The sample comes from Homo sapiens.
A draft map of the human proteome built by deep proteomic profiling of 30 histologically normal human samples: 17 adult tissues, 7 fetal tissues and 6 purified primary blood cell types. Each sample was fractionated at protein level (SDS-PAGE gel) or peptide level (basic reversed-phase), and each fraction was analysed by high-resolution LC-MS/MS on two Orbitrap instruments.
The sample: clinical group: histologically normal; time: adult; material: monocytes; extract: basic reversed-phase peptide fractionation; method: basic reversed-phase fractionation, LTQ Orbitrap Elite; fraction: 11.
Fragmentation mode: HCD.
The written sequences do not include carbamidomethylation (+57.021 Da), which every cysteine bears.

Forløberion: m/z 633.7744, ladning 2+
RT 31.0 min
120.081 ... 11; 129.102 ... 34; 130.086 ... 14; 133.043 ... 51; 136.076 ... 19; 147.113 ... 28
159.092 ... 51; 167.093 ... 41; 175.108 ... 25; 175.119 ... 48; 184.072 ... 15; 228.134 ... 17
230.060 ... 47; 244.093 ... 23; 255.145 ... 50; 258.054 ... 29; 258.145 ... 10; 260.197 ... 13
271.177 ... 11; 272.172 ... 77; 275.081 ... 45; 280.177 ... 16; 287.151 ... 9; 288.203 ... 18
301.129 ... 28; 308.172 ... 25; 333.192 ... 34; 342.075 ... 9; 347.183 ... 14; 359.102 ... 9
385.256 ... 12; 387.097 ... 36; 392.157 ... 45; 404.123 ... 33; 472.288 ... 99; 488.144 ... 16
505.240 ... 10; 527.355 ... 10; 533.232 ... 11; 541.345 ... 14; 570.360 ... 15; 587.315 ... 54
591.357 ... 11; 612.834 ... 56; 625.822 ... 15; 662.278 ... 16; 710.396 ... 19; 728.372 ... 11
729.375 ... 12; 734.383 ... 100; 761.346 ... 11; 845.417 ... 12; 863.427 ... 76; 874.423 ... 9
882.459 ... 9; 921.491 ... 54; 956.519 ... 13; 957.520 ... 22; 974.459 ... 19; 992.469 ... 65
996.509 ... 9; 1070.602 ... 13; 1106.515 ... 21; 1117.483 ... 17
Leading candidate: CNEEFDSIPR, 99%
PTMs: only the fixed ones
Formula: C52H79N15O20S
Theoretical neutral mass: 1265.5347 Da
Mass error: -0.3 ppm
Share of listed intensity explained: 49%
Backbone bonds with an ion: 9 of 9
From protein: Caspase-1 (CASP1, P29466)
Location: 169-178
Organism: Homo sapiens
Residues the ladder does not order: none
Fragment annotation:
120.081 ... 11 F immonium; 129.102 ... 34 ?; 130.086 ... 14 ?; 133.043 ... 51 a1; 136.076 ... 19 ?; 147.113 ... 28 ?
159.092 ... 51 ?; 167.093 ... 41 ?; 175.108 ... 25 ?; 175.119 ... 48 y1; 184.072 ... 15 ?; 228.134 ... 17 ?
230.060 ... 47 ?; 244.093 ... 23 internal NE; 255.145 ... 50 y2-NH3; 258.054 ... 29 b2-NH3; 258.145 ... 10 ?; 260.197 ... 13 ?
271.177 ... 11 ?; 272.172 ... 77 y2; 275.081 ... 45 b2; 280.177 ... 16 ?; 287.151 ... 9 ?; 288.203 ... 18 ?
301.129 ... 28 ?; 308.172 ... 25 ?; 333.192 ... 34 ?; 342.075 ... 9 ?; 347.183 ... 14 ?; 359.102 ... 9 ?
385.256 ... 12 y3; 387.097 ... 36 b3-NH3; 392.157 ... 45 ?; 404.123 ... 33 b3; 472.288 ... 99 y4; 488.144 ... 16 ?
505.240 ... 10 ?; 527.355 ... 10 ?; 533.232 ... 11 ?; 541.345 ... 14 ?; 570.360 ... 15 ?; 587.315 ... 54 y5
591.357 ... 11 ?; 612.834 ... 56 ?; 625.822 ... 15 ?; 662.278 ... 16 ?; 710.396 ... 19 ?; 728.372 ... 11 ?
729.375 ... 12 ?; 734.383 ... 100 y6; 761.346 ... 11 ?; 845.417 ... 12 y7-H2O; 863.427 ... 76 y7; 874.423 ... 9 ?
882.459 ... 9 ?; 921.491 ... 54 ?; 956.519 ... 13 ?; 957.520 ... 22 ?; 974.459 ... 19 y8-H2O; 992.469 ... 65 y8
996.509 ... 9 ?; 1070.602 ... 13 ?; 1106.515 ... 21 y9; 1117.483 ... 17 ?